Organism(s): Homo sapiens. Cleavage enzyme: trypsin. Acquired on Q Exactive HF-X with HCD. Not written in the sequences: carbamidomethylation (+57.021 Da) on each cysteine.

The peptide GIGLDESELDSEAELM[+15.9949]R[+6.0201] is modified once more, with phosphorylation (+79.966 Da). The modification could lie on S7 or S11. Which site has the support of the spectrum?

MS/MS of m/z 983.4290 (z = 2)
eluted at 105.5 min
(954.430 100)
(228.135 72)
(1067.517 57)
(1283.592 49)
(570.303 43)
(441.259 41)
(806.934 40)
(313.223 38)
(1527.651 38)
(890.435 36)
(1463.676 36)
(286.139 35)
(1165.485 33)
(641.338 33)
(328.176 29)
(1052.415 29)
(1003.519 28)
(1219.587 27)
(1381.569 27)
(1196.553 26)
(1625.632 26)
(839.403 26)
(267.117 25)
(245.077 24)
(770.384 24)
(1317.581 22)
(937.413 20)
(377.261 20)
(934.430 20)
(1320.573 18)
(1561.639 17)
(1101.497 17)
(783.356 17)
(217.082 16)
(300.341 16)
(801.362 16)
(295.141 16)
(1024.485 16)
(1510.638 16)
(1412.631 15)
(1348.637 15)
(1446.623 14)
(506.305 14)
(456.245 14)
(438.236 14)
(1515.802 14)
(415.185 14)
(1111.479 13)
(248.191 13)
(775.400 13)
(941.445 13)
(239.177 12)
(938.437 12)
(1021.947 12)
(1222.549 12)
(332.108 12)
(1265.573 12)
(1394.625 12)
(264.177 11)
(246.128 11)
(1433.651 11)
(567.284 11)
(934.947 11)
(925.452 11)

With the modification on S11 there is a fit to b8 at 801.362, y8 at 1052.415 and y9 at 1165.485; with it on S7 there is not. The position is S11, as in GIGLDESELDS[+79.9663]EAELM[+15.9949]R[+6.0201].

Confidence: 0.99
Identified fragments: 954.430 -> y8-H3PO4; 228.135 -> b3; 1067.517 -> y9-H3PO4; 1283.592 -> y11-H3PO4; 570.303 -> y4; 441.259 -> y3; 1527.651 -> y13-H3PO4; 286.139 -> int. GLD; 1165.485 -> y9; 641.338 -> y5; 328.176 -> y2; 1052.415 -> y8; 1381.569 -> y11; 1196.553 -> y10-H3PO4; 1625.632 -> y13; 839.403 -> y7-H3PO4; 245.077 -> int. DE; 770.384 -> y6; 377.261 -> y3-CH4SO; 934.430 -> p-H3PO4++; 1561.639 -> y13-CH4SO; 1101.497 -> y9-CH4SO; 783.356 -> b8-H2O; 217.082 -> int. ES; 801.362 -> b8; 1412.631 -> y12-H3PO4; 506.305 -> y4-CH4SO; 456.245 -> b5; 438.236 -> b5-H2O; 415.185 -> int. GLDE; 332.108 -> int. DES; 264.177 -> y2-CH4SO; 567.284 -> b6-H2O